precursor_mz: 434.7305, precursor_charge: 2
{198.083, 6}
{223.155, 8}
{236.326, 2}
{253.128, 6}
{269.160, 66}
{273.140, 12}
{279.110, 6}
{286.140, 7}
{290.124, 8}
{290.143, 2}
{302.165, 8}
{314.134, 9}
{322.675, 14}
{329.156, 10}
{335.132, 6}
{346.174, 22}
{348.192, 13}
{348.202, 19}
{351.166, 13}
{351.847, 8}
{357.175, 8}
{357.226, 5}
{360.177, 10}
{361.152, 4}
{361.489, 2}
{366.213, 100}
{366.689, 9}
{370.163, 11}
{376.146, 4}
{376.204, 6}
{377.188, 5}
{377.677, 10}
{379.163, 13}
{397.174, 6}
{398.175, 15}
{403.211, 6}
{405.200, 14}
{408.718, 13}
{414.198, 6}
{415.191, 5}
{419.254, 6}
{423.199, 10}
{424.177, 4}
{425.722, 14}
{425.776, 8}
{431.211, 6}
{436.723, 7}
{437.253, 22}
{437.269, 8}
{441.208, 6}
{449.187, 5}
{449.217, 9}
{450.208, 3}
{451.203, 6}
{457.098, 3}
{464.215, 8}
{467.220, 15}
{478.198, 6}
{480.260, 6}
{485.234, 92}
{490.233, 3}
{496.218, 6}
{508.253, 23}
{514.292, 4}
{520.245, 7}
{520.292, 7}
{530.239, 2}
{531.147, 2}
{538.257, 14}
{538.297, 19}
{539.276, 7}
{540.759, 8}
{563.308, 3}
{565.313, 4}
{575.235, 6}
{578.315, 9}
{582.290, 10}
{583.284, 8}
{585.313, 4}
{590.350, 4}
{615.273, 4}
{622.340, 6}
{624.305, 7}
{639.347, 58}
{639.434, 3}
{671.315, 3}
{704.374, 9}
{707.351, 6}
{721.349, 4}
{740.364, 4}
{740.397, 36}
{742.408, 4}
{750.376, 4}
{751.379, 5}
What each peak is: 269.160 is y2, 366.213 is y3, 437.253 is y4, 538.297 is y5, 639.347 is y6, 740.397 is y7, 348.202 is y3-18, 520.292 is y5-18, 314.134 is b3-17, 414.198 is b4-18, 485.234 is b5-18, 582.290 is b6-18, 360.177 is b7-18^2+, 425.722 is p-18^2+
Likeliest peptide: QTTTAPHL
Confidence in the match: very strong, 99%
Modifications: none; Molecular formula: C37H61N11O13; Explained intensity: 45%; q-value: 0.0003; From protein: SalR-family ligand-binding transcriptional regulator (CCNA_01829, A0A0H3C973); Residues: 341-348; Residues the ladder does not order: H7-L8

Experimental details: The sample analysed here came from Caulobacter vibrioides NA1000. The peptides result from digestion with trypsin. MS instrument: timsTOF Pro.